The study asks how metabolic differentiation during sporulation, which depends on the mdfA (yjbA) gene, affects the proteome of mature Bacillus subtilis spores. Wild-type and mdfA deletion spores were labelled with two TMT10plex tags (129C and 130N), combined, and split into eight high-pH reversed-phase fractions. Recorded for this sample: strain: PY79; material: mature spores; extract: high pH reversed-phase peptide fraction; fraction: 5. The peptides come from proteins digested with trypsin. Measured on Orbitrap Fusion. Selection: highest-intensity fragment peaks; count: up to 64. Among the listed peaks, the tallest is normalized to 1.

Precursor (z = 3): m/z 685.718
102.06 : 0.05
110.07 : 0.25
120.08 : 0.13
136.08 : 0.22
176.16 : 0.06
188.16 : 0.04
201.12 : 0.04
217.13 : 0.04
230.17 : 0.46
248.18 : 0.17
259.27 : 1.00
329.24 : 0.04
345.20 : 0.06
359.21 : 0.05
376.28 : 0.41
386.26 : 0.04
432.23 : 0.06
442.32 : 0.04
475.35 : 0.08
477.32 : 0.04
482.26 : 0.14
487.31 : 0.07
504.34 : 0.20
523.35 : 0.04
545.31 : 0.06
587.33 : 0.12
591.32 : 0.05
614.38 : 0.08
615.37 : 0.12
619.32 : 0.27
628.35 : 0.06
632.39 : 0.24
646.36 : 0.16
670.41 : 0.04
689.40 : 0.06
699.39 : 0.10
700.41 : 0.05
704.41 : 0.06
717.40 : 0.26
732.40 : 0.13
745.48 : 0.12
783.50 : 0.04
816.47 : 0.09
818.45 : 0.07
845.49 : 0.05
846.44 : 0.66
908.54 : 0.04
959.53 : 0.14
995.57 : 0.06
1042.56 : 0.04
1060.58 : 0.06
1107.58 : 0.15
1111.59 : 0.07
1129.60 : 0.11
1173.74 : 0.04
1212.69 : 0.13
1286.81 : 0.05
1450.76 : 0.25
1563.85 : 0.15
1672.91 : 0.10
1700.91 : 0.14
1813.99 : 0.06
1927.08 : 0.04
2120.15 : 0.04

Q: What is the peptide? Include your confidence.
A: (+229.16)-SDLTAELTSYIQQK(+229.16)
Reliability: very strong, 98%
Lower-ranked matches: none in contention

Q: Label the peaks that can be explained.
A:
* 102.06 = imm E
* 136.08 = imm Y
* 230.17 = cleaved tag
* 376.28 = y1
* 432.23 = b2
* 487.31 = y2-NH3
* 504.34 = y2
* 545.31 = b3
* 614.38 = y3-H2O
* 615.37 = y3-NH3
* 628.35 = b4-H2O
* 632.39 = y3
* 646.36 = b4
* 689.40 = a5
* 699.39 = b5-H2O
* 717.40 = b5
* 745.48 = y4
* 818.45 = a6
* 846.44 = b6
* 908.54 = y5
* 959.53 = b7
* 995.57 = y6
* 1042.56 = b8-H2O
* 1060.58 = b8
* 1129.60 = b9-H2O

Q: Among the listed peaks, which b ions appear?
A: b2, b3, b4, b5, b6, b7 and b8.

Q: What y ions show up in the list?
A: y1, y2, y3, y4, y5 and y6.

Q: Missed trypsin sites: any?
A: Count: 0.